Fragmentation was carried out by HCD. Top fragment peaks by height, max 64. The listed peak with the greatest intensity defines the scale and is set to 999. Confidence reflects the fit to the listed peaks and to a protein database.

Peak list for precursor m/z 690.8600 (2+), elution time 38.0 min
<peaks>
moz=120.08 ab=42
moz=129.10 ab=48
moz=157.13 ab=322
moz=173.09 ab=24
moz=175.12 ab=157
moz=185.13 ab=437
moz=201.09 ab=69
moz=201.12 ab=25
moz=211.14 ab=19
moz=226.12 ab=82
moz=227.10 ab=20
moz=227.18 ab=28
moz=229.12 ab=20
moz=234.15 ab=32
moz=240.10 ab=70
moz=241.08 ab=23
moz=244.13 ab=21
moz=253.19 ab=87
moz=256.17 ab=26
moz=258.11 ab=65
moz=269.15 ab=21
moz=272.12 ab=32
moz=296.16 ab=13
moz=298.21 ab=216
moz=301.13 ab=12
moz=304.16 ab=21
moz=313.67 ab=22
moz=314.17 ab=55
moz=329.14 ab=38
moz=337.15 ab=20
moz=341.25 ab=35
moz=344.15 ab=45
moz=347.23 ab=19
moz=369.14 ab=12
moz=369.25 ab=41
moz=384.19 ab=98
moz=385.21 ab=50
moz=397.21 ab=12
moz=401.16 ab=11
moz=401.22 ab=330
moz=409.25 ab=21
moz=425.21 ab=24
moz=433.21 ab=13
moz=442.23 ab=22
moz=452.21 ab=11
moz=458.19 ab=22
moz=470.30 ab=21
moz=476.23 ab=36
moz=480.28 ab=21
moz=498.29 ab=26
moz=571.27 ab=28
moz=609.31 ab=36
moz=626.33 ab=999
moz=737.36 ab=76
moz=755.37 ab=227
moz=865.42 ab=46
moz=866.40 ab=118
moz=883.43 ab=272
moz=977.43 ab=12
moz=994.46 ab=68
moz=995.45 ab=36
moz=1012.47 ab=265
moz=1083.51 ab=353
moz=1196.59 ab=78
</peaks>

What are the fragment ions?
157.13 -> a2 | 173.09 -> AE-CO internal | 175.12 -> y1 | 185.13 -> b2 | 201.09 -> AE internal | 226.12 -> PQ internal | 227.10 -> EP internal | 227.18 -> LL internal | 240.10 -> EQ-H2O internal | 258.11 -> EQ internal | 296.16 -> LAE-H2O internal | 298.21 -> b3 | 304.16 -> y2 | 314.17 -> LAE internal | 329.14 -> AEQ internal | 341.25 -> a4 | 369.25 -> b4 | 384.19 -> y3-NH3 | 401.22 -> y3 | 433.21 -> y7-H2O++ | 442.23 -> LAEQ internal | 452.21 -> EPQP internal | 458.19 -> AEQE internal | 470.30 -> a5 | 480.28 -> b5-H2O | 498.29 -> b5 | 609.31 -> y5-NH3 | 626.33 -> y5 | 737.36 -> y6-H2O | 755.37 -> y6 | 865.42 -> y7-H2O | 866.40 -> y7-NH3 | 883.43 -> y7 | 994.46 -> y8-H2O | 995.45 -> y8-NH3 | 1012.47 -> y8 | 1083.51 -> y9 | 1196.59 -> y10

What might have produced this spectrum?
ALLAEQEPQPER
Reliability: confident